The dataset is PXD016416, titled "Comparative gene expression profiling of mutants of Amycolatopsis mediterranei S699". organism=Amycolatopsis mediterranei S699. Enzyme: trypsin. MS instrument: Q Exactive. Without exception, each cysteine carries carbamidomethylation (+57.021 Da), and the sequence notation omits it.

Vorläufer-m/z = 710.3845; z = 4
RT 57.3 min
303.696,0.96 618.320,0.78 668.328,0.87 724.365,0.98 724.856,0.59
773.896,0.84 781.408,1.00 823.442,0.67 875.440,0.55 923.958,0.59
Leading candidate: RIDASHAVAVSQPDVVAEVILAAAAHVE
Assignment confidence: 0.60
Observed mass: 2837.509 Da
Identified fragments:
b12^2 618.320
y7 668.328
b14^2 724.365
b15^2 773.896
y8 781.408
b16^2 823.442